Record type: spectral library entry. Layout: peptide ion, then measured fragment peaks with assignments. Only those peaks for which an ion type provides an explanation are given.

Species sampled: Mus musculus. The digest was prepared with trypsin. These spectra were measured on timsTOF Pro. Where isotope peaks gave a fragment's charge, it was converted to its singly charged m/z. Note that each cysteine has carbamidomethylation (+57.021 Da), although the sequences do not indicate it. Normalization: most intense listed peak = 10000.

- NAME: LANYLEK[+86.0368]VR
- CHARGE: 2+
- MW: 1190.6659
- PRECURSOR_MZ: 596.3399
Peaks
1191.67 : 10000 prec
1078.59 : 2622 y8
1061.57 : 344 y8-NH3
1017.57 : 255 b8
1007.56 : 5615 y7
990.53 : 684 y7-NH3
893.51 : 3232 y6
730.45 : 8081 y5
704.36 : 406 b6
617.36 : 4897 y4
575.32 : 914 b5
547.32 : 525 a5
488.32 : 1118 y3
462.23 : 1002 b4
447.26 : 210 y6++
445.20 : 323 b4-NH3
434.24 : 857 a4
391.20 : 265 internal-NYL
349.15 : 348 internal-ANY
299.17 : 334 b3
274.19 : 228 y2
How sure: very likely

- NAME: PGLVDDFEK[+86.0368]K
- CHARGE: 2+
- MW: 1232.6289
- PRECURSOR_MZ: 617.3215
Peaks
1233.64 : 10000 prec
1136.58 : 470 y9
1087.53 : 100 b9
1079.56 : 210 y8
966.48 : 545 y7
873.40 : 166 b8
867.41 : 765 y6
752.38 : 306 y5
637.36 : 238 y4
597.29 : 146 b6
482.26 : 190 b5
367.23 : 141 b4
361.24 : 151 y2
268.17 : 146 b3
How sure: very likely